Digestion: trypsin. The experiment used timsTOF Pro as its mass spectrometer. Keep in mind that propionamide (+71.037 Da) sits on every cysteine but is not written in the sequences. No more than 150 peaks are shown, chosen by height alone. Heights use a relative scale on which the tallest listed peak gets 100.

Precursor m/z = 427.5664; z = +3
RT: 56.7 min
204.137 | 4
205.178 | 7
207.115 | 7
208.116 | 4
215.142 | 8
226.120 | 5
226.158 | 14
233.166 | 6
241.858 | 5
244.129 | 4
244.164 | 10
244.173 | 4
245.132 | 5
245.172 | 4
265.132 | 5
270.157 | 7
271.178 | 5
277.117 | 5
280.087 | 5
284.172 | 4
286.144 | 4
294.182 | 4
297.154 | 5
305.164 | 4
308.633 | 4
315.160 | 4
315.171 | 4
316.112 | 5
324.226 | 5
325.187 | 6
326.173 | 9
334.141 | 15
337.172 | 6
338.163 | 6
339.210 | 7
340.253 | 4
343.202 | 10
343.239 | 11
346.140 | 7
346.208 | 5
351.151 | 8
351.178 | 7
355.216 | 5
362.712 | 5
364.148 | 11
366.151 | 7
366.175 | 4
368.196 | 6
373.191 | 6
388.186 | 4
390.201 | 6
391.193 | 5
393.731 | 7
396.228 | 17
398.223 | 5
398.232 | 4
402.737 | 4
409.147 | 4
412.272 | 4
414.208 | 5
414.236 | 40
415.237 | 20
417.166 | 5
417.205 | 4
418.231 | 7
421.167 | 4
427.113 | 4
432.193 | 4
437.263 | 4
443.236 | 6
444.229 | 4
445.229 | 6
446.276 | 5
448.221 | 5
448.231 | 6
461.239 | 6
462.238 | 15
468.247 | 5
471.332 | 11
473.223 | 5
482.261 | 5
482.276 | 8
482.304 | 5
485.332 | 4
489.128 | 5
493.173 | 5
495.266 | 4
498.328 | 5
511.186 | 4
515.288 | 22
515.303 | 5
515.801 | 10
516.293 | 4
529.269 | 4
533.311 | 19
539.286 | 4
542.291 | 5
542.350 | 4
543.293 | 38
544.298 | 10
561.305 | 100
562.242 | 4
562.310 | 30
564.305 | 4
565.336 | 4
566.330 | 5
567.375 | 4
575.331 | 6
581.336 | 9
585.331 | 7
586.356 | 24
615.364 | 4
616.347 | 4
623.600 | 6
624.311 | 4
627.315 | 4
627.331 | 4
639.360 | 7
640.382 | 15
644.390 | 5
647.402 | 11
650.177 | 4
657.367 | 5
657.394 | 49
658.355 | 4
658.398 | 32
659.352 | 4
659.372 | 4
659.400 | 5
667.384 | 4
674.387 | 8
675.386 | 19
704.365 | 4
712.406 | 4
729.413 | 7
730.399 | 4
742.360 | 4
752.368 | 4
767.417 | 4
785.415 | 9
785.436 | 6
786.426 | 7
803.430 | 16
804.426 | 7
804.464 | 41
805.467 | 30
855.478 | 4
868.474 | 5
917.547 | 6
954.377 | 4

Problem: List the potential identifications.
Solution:
1. SFELFADKVPK	almost certain, 99%

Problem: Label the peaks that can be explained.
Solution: 657.39 y(6), 804.46 y(7), 414.24 internal ADKV, 658.40 y(6) iso1, 805.47 y(7) iso1, 586.36 y(5), 515.29 y(9)-NH3++, 415.24 internal ADKV iso1, 334.14 internal FAD, 462.24 internal FADK, 226.16 y(2)-H2O, 364.15 b(3), 471.33 y(4), 343.24 y(3), 244.16 y(2), 393.73 y(7)-H2O++, 346.14 b(3)-H2O, 207.12 a(2), 461.24 internal ELFA, 390.20 internal FEL, 917.55 y(8), 659.40 y(6) iso2, 402.74 y(7)++, 624.31 b(5)

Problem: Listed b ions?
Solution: b3 and b5.

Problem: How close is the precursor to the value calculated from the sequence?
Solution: The expected m/z is 427.5677, making the error -3.0 ppm.